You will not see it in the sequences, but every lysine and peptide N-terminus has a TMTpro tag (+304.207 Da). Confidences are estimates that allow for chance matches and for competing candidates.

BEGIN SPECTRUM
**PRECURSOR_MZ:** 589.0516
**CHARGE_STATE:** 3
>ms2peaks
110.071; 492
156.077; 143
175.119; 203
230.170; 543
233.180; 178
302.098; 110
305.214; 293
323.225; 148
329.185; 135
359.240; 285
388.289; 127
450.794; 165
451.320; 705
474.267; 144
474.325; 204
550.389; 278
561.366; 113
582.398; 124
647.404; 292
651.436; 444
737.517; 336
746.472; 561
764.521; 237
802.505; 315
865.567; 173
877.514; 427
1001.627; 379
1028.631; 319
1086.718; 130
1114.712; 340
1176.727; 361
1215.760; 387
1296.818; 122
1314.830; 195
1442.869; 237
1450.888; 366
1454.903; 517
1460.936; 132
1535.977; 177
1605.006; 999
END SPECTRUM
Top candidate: KYTLTVK (firm, 99%)
Theoretical neutral mass: 1764.1331 Da
Precursor mass error: -0.1 ppm
Intensity explained: 38%
Bond coverage: 6 of 6
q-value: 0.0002
Precursor neutral mass: 1764.133 Da
Residues whose order the peaks leave open: none
Annotation: 451.320 y1, 550.389 y2, 651.436 y3, 764.521 y4, 865.567 y5, 1028.631 y6, 737.517 b1, 450.794 b2^2, 1001.627 b3, 1114.712 b4, 1215.760 b5, 1314.830 b6, 1296.818 b6-H2O, 1086.718 a4, 305.214 cleaved tag

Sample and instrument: The sample analysed here came from Mus musculus. Sample conditions: strain: C57BL/6J; genotype: wild type; mixed in run: ages 6, 15, 24 and 30 months. Proteolytic enzyme: trypsin. Recorded on Orbitrap Fusion Lumos.